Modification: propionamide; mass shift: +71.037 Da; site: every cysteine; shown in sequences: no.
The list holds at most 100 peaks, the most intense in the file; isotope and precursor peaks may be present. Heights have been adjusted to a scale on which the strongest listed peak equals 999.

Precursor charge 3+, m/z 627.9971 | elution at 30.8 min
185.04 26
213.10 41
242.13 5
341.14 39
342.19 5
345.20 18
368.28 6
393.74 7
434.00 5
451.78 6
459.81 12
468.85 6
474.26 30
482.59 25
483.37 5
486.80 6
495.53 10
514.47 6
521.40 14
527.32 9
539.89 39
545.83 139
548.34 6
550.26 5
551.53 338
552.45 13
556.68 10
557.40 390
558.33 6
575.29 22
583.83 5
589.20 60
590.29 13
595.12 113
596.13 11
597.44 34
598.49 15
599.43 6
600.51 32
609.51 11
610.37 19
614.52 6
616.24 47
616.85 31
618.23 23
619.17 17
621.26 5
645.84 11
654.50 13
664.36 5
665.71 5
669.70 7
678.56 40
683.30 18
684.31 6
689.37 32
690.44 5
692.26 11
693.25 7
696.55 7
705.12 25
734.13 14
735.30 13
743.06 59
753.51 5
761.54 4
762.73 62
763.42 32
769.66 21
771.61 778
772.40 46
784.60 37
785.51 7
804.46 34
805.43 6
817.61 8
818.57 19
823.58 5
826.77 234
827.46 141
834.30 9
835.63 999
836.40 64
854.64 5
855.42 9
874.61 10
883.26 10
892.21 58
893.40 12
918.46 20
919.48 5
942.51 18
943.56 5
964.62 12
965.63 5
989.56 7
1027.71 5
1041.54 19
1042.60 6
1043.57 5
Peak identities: 474.26 [y4], 575.29 [y5 +T], 689.37 [y6 +N], 804.46 [y7 +D], 600.51 [y11++], 678.56 [y12++ +R], 743.06 [y13++ +E], 771.61 [y14++ +G], 835.63 [y15++ +Q], 557.40 [y15+++], 892.21 [y16++ +L], 595.12 [y16+++], 213.10 [b2 +VL], 341.14 [b3 +Q], 539.89 [b10++], 597.44 [b11++ +D], 705.12 [b13++ +NT], 769.66 [b14++ +E], 763.42 [b7-NH3], 185.04 [a2], 551.53 [y10++ or y15-H2O+++], 826.77 [y15-H2O++ or y15-NH3++], 690.44 [y6 isotope], 805.43 [y7 isotope]
Shortlist:
#1 VLQGERPLANDNTELGR 99%
Molecular formula: C78H132N26O28 | Explained intensity: 73% | Cleavages seen: 11 of 16 | Neutral mass: 1880.969 Da

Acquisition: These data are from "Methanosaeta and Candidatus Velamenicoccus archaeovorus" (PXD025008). Sample conditions: run type: fraction series; organism: Methanosaeta and Candidatus Velamenicoccus archaeovorus (enrichment culture); material: cells; medium: methanogenic medium with limonene as carbon source; extract: 10 000 S pellet (10kS cells); fraction: gel slice 04. Digested with trypsin. Fragmentation: CID; instrument: LTQ Orbitrap Velos. Fragment tolerance: 0.5 m/z.